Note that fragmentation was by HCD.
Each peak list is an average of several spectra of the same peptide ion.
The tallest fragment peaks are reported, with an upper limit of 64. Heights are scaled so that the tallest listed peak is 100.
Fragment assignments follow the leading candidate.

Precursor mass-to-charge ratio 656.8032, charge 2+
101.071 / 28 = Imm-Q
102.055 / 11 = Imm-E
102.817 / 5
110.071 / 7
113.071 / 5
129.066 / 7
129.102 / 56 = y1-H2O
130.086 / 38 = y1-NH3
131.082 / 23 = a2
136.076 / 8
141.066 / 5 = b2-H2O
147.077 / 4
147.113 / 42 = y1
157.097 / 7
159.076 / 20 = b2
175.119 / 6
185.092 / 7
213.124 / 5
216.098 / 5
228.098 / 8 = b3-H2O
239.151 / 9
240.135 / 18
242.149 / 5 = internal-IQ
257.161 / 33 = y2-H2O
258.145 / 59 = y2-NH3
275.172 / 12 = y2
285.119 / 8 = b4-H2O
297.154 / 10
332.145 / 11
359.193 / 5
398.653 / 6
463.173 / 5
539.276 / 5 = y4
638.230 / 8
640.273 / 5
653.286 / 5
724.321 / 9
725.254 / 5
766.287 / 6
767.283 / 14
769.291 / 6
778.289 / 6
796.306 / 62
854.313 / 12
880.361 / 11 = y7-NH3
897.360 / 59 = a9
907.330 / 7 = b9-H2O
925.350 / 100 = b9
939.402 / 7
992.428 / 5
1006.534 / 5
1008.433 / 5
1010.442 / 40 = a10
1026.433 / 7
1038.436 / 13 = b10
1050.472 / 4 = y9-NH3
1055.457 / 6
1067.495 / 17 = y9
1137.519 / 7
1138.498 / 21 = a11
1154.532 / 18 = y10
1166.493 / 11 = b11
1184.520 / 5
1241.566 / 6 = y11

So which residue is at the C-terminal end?
K (lysine).

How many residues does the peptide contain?
It contains 12 residues.

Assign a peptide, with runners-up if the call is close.
ASSGLNEDEIQK, carrying a sodium ion in place of a proton (+21.982 Da) at an undetermined site
ID confidence: 0.99

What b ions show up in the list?
b2, b9, b10 and b11.

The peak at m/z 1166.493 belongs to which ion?
The signal at m/z 1166.493 corresponds to b11, namely the first 11 residues (ASSGLNEDEIQ), charge 1+.

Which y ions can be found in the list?
y1, y2, y4, y9, y10 and y11.

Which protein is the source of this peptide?
Chaperone protein DnaK (dnaK, P0A6Y8), residues 503 to 514.